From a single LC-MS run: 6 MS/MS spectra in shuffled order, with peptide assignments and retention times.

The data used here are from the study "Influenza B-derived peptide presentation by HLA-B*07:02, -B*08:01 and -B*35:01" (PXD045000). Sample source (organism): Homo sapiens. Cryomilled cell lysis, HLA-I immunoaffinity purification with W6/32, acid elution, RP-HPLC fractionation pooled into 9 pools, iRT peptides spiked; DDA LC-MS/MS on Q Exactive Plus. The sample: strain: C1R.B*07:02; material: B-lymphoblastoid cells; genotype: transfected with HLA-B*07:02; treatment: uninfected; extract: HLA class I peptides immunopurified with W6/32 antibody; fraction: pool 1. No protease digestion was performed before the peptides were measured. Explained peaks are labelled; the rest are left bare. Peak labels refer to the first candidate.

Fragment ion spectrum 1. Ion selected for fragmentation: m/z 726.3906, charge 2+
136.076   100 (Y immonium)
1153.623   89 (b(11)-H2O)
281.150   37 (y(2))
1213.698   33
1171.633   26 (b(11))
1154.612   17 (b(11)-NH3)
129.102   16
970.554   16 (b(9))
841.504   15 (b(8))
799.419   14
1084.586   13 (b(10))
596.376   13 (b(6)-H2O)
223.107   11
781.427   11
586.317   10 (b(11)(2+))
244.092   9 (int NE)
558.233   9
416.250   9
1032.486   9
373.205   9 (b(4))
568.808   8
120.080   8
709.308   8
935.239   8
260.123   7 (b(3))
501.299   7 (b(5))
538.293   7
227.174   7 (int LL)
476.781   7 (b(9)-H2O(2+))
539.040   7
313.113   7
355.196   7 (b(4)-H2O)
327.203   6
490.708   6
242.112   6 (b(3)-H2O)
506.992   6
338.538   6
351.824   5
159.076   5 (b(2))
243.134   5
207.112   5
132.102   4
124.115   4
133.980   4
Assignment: TGTIKLLNENSYV - 99%
tR = 49.4 min

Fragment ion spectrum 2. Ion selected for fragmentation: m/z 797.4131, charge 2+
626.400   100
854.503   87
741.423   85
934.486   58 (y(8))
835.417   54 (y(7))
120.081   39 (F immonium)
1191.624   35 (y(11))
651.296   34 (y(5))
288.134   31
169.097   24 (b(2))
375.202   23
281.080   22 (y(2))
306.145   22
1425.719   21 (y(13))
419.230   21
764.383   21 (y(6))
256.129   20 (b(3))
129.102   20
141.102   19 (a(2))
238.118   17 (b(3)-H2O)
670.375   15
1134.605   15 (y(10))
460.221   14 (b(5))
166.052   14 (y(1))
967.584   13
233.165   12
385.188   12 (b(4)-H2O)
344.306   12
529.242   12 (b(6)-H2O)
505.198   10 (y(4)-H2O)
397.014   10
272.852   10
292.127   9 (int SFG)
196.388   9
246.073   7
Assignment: APSFGSLVALKELDM(ox) - 99%
tR = 64.6 min

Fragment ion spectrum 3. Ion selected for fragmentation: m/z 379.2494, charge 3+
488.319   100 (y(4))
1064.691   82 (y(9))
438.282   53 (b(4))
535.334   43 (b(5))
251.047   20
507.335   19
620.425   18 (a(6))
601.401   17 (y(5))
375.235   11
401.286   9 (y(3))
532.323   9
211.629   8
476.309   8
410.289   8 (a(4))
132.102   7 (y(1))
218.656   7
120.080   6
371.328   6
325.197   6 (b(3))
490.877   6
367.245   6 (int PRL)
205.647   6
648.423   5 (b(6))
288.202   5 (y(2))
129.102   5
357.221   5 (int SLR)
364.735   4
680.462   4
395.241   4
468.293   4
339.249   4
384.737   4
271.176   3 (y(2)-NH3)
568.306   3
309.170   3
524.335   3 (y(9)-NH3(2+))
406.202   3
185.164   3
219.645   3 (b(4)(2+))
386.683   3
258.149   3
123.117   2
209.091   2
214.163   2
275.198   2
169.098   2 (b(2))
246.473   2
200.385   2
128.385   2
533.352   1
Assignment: APRLPLSLRL - 99%
tR = 48.4 min

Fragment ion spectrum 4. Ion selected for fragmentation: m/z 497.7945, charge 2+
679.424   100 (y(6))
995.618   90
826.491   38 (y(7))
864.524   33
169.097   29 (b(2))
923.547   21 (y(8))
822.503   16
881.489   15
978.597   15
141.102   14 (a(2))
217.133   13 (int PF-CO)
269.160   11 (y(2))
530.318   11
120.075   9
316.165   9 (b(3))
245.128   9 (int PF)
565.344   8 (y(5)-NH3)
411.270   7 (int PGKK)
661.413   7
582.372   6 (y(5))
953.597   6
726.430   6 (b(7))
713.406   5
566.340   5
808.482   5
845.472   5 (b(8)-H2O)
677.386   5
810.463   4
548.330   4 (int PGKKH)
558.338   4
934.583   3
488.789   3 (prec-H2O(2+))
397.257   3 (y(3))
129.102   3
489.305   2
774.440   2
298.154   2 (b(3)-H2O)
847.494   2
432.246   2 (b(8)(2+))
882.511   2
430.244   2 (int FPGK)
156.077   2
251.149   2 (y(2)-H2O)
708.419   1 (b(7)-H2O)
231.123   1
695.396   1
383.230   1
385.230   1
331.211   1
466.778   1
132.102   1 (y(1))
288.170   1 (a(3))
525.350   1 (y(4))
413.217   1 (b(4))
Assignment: APFPGKKHL - 99%
tR = 20.7 min

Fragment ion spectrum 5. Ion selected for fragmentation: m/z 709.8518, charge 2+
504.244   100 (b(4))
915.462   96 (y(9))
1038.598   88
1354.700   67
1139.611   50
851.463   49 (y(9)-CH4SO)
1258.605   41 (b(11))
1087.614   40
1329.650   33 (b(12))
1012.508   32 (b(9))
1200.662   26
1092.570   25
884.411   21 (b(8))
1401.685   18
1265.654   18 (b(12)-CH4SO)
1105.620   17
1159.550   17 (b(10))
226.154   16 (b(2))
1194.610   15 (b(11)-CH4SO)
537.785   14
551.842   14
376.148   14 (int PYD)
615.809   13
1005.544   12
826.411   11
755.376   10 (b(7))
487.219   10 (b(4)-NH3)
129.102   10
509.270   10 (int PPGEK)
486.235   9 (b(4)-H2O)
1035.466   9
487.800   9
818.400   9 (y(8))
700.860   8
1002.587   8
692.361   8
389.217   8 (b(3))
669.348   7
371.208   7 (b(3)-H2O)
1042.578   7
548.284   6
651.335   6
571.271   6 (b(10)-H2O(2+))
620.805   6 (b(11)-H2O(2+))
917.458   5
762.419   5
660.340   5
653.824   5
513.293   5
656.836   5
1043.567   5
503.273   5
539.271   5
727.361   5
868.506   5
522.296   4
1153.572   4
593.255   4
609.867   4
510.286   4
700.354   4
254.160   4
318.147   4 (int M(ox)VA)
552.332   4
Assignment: KPYDPPGEKM(ox)VAA - 99%
tR = 24.0 min

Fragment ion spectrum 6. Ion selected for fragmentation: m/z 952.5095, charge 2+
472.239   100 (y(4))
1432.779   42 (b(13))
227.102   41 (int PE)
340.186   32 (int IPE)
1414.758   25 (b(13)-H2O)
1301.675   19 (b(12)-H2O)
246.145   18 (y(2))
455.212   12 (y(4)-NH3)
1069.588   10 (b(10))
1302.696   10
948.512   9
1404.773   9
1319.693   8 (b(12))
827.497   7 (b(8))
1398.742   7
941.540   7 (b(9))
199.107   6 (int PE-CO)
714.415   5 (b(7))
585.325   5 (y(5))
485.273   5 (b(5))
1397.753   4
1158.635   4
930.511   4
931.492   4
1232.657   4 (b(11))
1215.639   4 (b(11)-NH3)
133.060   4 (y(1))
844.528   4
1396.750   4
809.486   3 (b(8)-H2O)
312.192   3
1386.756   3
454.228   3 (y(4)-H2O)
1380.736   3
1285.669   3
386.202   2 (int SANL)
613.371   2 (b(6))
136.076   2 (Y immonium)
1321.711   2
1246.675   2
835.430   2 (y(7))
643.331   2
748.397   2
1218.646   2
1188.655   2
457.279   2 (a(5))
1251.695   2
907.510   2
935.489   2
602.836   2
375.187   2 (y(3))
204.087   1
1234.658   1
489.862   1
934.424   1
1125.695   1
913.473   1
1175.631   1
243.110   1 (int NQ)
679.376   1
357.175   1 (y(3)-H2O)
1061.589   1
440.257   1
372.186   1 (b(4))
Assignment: VSANLKTLNQYSIPEIN - 99%
tR = 56.3 min